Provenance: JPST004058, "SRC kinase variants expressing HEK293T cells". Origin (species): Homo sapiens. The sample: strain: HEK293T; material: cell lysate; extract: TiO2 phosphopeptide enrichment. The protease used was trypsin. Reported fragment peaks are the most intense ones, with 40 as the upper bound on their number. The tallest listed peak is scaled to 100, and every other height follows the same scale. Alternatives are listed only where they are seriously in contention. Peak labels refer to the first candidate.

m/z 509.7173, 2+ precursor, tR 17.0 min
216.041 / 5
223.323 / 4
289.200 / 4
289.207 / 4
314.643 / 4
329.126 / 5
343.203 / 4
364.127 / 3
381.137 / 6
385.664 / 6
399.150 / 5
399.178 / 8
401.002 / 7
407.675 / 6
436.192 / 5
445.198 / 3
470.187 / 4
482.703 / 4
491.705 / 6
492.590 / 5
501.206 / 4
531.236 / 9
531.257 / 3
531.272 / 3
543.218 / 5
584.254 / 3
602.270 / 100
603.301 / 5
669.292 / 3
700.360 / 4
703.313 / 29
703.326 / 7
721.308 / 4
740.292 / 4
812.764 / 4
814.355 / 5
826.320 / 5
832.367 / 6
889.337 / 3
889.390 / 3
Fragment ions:
531.236  y3 +Y(+79.97)IR
602.270  y4 +A
703.313  y5 +T
832.367  y6 +E
889.390  y7 +G
445.198  y7++
814.355  y6-H2O
436.192  y7-H2O++
399.150  b4-H2O
470.187  b5-H2O
501.206  p-NH3++
Proposed peptides: {"EGETAY(+79.97)IR": "99%"}
PTMs: phosphorylation on Y6; Calculated monoisotopic mass: 1017.4168 Da; Error: +3.1 ppm; Intensity explained: 56%; Bonds covered: 5 of 7; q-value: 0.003; Protein: Serine/arginine-rich splicing factor 1 (SRSF1, Q07955); Protein positions: 184-191; Species: Homo sapiens; Measured neutral mass: 1017.420 Da; Stretches of unproven order: Y6-R8